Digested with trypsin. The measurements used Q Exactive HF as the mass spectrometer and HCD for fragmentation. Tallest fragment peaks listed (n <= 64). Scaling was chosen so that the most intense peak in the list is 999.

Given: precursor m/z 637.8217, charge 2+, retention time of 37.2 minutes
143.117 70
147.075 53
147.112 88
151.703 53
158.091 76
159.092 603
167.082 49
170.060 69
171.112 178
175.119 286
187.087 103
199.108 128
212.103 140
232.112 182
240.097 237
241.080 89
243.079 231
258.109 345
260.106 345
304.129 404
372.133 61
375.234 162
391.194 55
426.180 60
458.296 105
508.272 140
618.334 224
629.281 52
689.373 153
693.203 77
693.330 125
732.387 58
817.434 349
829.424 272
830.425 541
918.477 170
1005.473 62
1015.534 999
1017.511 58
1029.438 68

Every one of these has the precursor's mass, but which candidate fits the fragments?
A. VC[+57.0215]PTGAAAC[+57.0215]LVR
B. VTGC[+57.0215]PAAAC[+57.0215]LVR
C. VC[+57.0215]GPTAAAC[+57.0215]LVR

Pick A, VC[+57.0215]PTGAAAC[+57.0215]LVR.

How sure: confident, 99%
Labelled peaks:
- y1, 175.119
- y5, 618.334
- y6, 689.373
- y8, 817.434
- y9, 918.477
- y10, 1015.534
- y10^2+, 508.272
- b2, 260.106
- y1-17, 158.091
- a2, 232.112